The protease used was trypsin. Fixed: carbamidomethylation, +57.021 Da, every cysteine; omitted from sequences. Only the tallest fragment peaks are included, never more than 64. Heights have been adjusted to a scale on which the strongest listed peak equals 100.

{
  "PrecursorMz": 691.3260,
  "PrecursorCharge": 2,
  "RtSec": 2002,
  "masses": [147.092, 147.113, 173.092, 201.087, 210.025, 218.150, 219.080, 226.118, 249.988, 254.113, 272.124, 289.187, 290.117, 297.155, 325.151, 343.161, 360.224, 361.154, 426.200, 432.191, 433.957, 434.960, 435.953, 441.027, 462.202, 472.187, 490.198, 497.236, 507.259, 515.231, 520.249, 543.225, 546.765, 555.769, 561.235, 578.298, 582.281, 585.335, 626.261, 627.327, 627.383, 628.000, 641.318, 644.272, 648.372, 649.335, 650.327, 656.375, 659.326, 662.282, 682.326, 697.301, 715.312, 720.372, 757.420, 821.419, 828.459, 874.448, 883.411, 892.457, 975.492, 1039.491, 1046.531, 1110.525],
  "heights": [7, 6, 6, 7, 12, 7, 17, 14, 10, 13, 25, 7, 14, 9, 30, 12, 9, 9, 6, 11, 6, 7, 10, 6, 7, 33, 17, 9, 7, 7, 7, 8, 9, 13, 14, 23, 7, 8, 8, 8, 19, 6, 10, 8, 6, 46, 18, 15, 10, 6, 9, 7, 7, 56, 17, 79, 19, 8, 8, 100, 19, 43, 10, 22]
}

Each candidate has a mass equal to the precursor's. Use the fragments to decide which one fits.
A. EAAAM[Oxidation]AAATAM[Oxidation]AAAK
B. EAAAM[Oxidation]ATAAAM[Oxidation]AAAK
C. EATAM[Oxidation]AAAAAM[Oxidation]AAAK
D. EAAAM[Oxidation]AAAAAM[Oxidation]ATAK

Answer: B
The b and y ion matches total 17 for A, 20 for B, 10 for C and 13 for D.

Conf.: almost certain
Peak annotations: 147.113 [y1+] | 218.150 [y2+] | 289.187 [y3+] | 360.224 [y4+] | 507.259 [y5+] | 578.298 [y6+] | 649.335 [y7+] | 720.372 [y8+] | 821.419 [y9+] | 892.457 [y10+] | 1039.491 [y11+] | 520.249 [y11++] | 1110.525 [y12+] | 555.769 [y12++] | 201.087 [b2+] | 272.124 [b3+] | 343.161 [b4+] | 490.198 [b5+] | 561.235 [b6+] | 662.282 [b7+] | 585.335 [y7-CH4SO+] | 656.375 [y8-CH4SO+] | 757.420 [y9-CH4SO+] | 828.459 [y10-CH4SO+] | 874.448 [y10-H2O+] | 975.492 [y11-CH4SO+] | 1046.531 [y12-CH4SO+] | 546.765 [y12-H2O++] | 582.281 [y13-H2O++] | 254.113 [b3-H2O+] | 325.151 [b4-H2O+] | 426.200 [b5-CH4SO+] | 472.187 [b5-H2O+] | 497.236 [b6-CH4SO+] | 543.225 [b6-H2O+] | 644.272 [b7-H2O+] | 715.312 [b8-H2O+] | 173.092 [a2+] | 462.202 [a5+] | 659.326 [prec-CH4SO++] | 682.326 [prec-H2O++] | 219.080 [internal-AM[Oxidation]] | 290.117 [internal-AAM[Oxidation]] | 361.154 [internal-AAAM[Oxidation]]